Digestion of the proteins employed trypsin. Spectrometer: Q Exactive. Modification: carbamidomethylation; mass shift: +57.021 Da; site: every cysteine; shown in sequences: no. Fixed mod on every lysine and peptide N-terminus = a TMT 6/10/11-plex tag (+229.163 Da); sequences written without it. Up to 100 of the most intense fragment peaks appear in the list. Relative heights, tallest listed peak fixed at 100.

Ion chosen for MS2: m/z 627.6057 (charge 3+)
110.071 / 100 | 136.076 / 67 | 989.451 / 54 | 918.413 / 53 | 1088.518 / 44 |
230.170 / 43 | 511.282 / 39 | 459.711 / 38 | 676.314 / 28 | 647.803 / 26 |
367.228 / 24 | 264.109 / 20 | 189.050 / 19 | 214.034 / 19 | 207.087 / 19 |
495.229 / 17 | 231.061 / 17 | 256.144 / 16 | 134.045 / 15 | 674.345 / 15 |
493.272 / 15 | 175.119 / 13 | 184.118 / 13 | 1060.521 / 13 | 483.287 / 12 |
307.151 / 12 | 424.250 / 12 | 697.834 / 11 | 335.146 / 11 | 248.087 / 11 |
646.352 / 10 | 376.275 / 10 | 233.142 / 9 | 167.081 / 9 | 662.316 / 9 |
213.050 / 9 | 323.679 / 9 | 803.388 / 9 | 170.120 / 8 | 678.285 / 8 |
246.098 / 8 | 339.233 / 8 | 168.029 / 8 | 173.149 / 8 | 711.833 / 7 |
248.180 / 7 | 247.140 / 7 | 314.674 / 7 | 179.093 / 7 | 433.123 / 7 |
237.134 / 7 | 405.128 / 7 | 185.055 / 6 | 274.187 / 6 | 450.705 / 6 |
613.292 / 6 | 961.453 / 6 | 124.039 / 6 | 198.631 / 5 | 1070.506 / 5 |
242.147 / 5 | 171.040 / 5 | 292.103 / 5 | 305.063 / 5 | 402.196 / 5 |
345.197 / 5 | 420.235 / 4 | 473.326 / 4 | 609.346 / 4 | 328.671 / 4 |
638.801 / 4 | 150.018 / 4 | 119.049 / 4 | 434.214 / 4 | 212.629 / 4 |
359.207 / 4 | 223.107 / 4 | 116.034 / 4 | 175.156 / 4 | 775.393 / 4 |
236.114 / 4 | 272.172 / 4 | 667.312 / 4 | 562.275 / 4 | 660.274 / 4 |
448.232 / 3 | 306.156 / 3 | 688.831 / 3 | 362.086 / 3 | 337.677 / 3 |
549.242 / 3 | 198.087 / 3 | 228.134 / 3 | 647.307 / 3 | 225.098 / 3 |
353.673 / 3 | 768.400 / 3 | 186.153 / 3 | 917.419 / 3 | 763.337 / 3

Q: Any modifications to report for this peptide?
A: Affirmative: phosphorylation on S10.

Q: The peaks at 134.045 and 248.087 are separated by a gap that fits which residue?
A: The match is asparagine (N): gap 114.042, residue mass 114.043.

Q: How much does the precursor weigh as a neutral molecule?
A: With 1.00728 as the proton mass, (m/z − 1.00728) × 3 = 1879.795 Da.

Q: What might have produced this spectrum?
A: HGSYEDAVHS[Phospho]GALND [confident, 99%]

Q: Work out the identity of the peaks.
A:
- 110.071: imm H
- 136.076: imm Y
- 989.451: b7
- 918.413: b6
- 1088.518: b8
- 230.170: whole tag
- 511.282: b3
- 459.711: b6 2+
- 676.314: b11-H3PO4 2+
- 647.803: b10-H3PO4 2+
- 367.228: b1
- 495.229: b7 2+
- 231.061: y2-NH3
- 256.144: b3 2+
- 134.045: y1
- 674.345: b4
- 493.272: b3-H2O
- 184.118: b1 2+
- 1060.521: a8
- 483.287: a3
- 424.250: b2
- 248.087: y2
- 646.352: a4
- 803.388: b5
- 339.233: a1
- 711.833: b12-H3PO4 2+
- 247.140: b3-H2O 2+
- 433.123: internal HS[Phospho]GA
- 237.134: internal VH
- 450.705: b6-H2O 2+
- 613.292: b9 2+
- 961.453: a7
- 1070.506: b8-H2O
- 242.147: internal GAL
- 305.063: internal HS[Phospho]
- 402.196: b5 2+
- 328.671: b4-H2O 2+
- 212.629: b2 2+
- 116.034: y1-H2O
- 775.393: a5
- 362.086: internal HS[Phospho]G
- 337.677: b4 2+
- 228.134: internal LN

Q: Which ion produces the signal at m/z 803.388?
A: For m/z 803.388, the assignment is b5: the first 5 residues (HGSYE), charge 1+.

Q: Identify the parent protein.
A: T-complex protein 1 subunit alpha (TCP1, P17987), residues 542 to 556.